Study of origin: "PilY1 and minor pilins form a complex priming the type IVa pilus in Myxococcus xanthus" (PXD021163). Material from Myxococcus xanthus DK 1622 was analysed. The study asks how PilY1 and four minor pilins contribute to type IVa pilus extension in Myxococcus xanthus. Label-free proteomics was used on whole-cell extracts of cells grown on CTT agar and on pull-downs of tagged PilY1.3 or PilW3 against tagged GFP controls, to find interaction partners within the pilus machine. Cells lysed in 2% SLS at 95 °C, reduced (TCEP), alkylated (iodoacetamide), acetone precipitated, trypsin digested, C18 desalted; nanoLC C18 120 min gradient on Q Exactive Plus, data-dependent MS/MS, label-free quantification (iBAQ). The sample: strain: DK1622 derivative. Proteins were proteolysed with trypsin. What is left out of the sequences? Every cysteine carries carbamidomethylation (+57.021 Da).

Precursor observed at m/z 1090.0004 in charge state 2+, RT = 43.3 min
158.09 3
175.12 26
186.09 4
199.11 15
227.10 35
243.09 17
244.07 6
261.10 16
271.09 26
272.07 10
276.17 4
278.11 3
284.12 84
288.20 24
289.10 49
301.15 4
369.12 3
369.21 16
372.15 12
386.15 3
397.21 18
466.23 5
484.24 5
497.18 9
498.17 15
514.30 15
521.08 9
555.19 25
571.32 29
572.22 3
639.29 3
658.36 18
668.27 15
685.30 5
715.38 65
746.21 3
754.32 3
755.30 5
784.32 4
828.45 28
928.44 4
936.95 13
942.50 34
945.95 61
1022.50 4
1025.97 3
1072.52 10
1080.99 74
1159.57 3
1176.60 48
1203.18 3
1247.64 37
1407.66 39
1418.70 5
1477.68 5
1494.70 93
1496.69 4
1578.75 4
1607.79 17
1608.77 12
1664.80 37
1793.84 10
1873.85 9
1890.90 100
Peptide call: QCPEGLSCASFNLGSGPEIR (very high, 99%)
Modified residues: only the fixed ones | Molecular formula: C90H143N27O32S2 | Calculated monoisotopic mass: 2177.9834 Da | Precursor error: +1.3 ppm | Bonds covered: 17 of 19 | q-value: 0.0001 | Protein match: Uncharacterized protein (MXAN_0103, Q1DG37) | Organism: Myxococcus xanthus | Precursor neutral mass: 2177.986 Da | Order taken from the database: S10-F11, P17-E18
What each peak is:
ion	m/z
y18	1890.90
y14	1494.70
int PEG	284.12
parent-H2O(2+)	1080.99
y7	715.38
y18(2+)	945.95
b2	289.10
y11	1176.60
y13	1407.66
y16	1664.80
y12	1247.64
int PE	227.10
y9	942.50
y5	571.32
y8	828.45
y1	175.12
b2-H2O	271.09
b5-NH3	555.19
y2	288.20
int PEGL	397.21
y6	658.36
y15	1607.79
a2	261.10
b6-NH3	668.27
int PE-CO	199.11
b4-NH3	498.17
y4	514.30
y18-H2O(2+)	936.95
y17	1793.84
b2-NH3	272.07
b4-H2O	497.18
y14-NH3	1477.68
int PEGLS	484.24
b6	685.30
b7-NH3	755.30
b5	572.22
y1-NH3	158.09
y11-NH3	1159.57
y19(2+)	1025.97
b3	386.15
b7-H2O	754.32
b3-NH3	369.12